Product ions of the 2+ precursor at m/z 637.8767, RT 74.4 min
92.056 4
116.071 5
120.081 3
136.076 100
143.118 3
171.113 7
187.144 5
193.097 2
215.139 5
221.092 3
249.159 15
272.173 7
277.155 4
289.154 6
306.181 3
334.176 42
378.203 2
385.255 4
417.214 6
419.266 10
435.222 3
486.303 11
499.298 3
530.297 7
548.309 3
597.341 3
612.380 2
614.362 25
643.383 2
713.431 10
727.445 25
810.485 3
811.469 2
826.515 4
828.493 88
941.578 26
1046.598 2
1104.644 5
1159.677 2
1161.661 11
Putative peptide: LGYITIQTLRP (99%)
PTMs: none; Precursor mass error: -0.5 ppm; Explained intensity: 90%; Backbone bonds with an ion: 10 of 10; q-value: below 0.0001; Protein match: YjbF family lipoprotein (Pden_4135, A1B9K5); Position in protein: 212-222; Precursor neutral mass: 1273.739 Da; Stretches of unproven order: none
Matched peaks: imm. Y (136.076) | y(7) (828.493) | b(3) (334.176) | y(8) (941.578) | y(6) (727.445) | y(5) (614.362) | int YI-CO (249.159) | y(10) (1161.661) | y(4) (486.303) | b(5)-H2O (530.297) | b(2) (171.113) | y(2) (272.173) | y(9) (1104.644) | int IT (215.139) | y(1) (116.071) | int IT-CO (187.144) | y(3) (385.255) | int YI (277.155) | int GY (221.092) | int GYIT (435.222) | a(2) (143.118) | a(3) (306.181) | y(5)-NH3 (597.341) | int QTLR (499.298) | y(7)-H2O (810.485) | b(5) (548.309) | int GY-CO (193.097) | y(7)-NH3 (811.469) | b(10) (1159.677) | int YIT (378.203) | b(6)-H2O (643.383)

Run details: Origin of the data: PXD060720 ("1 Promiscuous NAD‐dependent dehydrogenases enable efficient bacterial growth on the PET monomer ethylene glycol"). The biological material was derived from Paracoccus denitrificans SD1. Experimental condition: material: cells. Peptides were generated by digestion with trypsin. Instrument = Orbitrap Exploris 480; fragmentation = HCD.